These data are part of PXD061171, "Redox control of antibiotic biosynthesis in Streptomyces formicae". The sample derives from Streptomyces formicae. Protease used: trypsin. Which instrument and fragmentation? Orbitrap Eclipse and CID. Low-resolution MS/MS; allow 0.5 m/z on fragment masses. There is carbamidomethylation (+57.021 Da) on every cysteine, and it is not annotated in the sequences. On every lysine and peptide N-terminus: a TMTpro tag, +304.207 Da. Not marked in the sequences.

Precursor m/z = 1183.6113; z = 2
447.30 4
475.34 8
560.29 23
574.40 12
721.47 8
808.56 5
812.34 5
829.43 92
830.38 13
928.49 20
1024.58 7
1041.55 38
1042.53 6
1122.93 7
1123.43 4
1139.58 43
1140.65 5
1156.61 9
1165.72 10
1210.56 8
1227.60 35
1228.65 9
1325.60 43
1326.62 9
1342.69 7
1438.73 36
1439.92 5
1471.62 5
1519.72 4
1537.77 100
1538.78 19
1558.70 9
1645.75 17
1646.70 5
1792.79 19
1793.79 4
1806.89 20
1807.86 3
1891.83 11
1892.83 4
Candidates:
#1 GIVFSSEDADIVPGDTNGLR	99%
Molecular formula: C96[13C]7H165N25[15N]2O36; Calculated mass: 2365.2086 Da; Precursor mass error: -0.2 ppm; Intensity explained: 97%; Bonds covered: 12 of 19; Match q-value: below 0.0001; Protein match: Protein TolB (KY5_5698, A0A291QGS9); Location: 337-356; Neutral mass: 2365.208 Da; Order not shown by the fragments: G1-I2, P13-D15, T16-R20
Interpreted peaks:
560.29,y5
829.43,y8
928.49,y9
1041.55,y10
1156.61,y11
1227.60,y12
1342.69,y13
1471.62,y14
1558.70,y15
1645.75,y16
1792.79,y17
1891.83,y18
475.34,b2
574.40,b3
721.47,b4
808.56,b5
1024.58,b7
1139.58,b8
1210.56,b9
1325.60,b10
1438.73,b11
1537.77,b12
1806.89,b15
812.34,y8-NH3
1519.72,b12-H2O
447.30,a2
830.38,y8 iso1
1042.53,y10 iso1
1140.65,b8 iso1
1228.65,y12 iso1
1326.62,b10 iso1
1439.92,b11 iso1
1538.78,b12 iso1
1646.70,y16 iso1
1793.79,y17 iso1
1807.86,b15 iso1
1892.83,y18 iso1